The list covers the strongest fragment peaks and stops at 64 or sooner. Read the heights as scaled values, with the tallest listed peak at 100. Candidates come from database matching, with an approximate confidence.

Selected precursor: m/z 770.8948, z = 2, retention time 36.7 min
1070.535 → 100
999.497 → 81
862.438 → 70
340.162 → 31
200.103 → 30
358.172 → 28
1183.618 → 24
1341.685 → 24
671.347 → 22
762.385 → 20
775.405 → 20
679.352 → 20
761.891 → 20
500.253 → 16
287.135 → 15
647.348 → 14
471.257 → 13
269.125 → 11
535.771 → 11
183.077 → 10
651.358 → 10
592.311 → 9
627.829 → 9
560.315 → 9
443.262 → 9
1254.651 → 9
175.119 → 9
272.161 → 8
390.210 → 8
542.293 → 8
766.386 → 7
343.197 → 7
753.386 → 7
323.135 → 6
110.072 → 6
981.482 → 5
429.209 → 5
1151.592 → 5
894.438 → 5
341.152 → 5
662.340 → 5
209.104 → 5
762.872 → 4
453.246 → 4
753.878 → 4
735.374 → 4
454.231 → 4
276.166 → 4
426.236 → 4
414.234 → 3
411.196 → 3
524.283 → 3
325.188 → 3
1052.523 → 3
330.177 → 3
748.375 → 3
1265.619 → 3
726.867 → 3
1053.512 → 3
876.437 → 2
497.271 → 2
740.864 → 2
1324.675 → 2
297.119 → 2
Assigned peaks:
175.119  y1+
276.166  y2+
390.210  y3+
560.315  y5+
647.348  y6+
775.405  y7+
862.438  y8+
999.497  y9+
500.253  y9++
1070.535  y10+
535.771  y10++
1183.618  y11+
592.311  y11++
1254.651  y12+
627.829  y12++
1341.685  y13+
671.347  y13++
735.374  y14++
200.103  b2+
287.135  b3+
358.172  b4+
471.257  b5+
542.293  b6+
679.352  b7+
766.386  b8+
894.438  b9+
981.482  b10+
1265.619  b13+
1052.523  y10-H2O+
1053.512  y10-NH3+
662.340  y13-H2O++
726.867  y14-NH3++
183.077  b2-NH3+
269.125  b3-H2O+
340.162  b4-H2O+
453.246  b5-H2O+
454.231  b5-NH3+
524.283  b6-H2O+
748.375  b8-H2O+
876.437  b9-H2O+
330.177  a4+
443.262  a5+
651.358  a7+
761.891  precursor-H2O++
762.385  precursor-NH3++
209.104  int. AH
272.161  int. SAI
343.197  int. SAIA
110.072  imm. H
Assignment: AQSAIAHSQSGINTR (prob. 99%)
Calculated monoisotopic mass: 1539.7754 Da | Precursor error: -0.2 ppm | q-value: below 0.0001 | Order not shown by the fragments: G11-I12

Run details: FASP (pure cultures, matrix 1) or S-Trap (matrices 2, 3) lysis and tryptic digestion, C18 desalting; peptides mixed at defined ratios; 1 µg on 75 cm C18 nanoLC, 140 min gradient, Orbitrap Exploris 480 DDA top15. Digestion protease: trypsin. Spectra were acquired by HCD fragmentation; the instrument was Orbitrap Exploris 480.